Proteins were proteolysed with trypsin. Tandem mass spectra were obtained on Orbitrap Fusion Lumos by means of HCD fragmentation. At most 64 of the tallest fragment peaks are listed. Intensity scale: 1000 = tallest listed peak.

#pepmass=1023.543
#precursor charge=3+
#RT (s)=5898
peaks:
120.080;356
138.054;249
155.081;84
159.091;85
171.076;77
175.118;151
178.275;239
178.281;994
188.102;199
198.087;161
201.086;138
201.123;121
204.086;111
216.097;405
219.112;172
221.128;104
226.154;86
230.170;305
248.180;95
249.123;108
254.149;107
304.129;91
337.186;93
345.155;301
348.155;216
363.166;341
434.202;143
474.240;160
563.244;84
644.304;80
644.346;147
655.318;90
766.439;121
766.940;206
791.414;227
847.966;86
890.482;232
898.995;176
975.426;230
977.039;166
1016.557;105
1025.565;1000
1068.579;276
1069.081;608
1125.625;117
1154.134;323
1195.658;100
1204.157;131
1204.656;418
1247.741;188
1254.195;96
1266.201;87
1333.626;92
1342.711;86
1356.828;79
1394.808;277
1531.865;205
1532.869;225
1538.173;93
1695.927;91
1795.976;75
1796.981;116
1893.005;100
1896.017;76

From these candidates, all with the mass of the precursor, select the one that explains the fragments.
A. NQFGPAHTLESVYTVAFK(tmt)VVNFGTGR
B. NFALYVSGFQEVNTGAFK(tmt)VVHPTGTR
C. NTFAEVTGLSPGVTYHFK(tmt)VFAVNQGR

Result: C, NTFAEVTGLSPGVTYHFK(tmt)VFAVNQGR. Ion matches (b and y): 1 for A, 1 for B and 17 for C.

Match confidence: 0.99
Labelled peaks:
immonium F 120.080
y1 175.118
a2 188.102
b2-H2O 198.087
b2 216.097
whole tag 230.170
internal-PGV 254.149
b3-H2O 345.155
internal-FAE 348.155
b3 363.166
b4 434.202
y4 474.240
b5 563.244
b6-H2O 644.304
y6 644.346
internal-PGVTYH 655.318
y11++ 766.439
y11++ M+1 766.940
y7 791.414
y12++ 847.966
y8 890.482
y16-NH3++ 1016.557
y17++ 1068.579
y17++ M+1 1069.081
y20++ 1204.157
y9 1247.741
y10 1394.808
y11 1531.865
y11 M+1 1532.869
y13 1795.976
y13 M+1 1796.981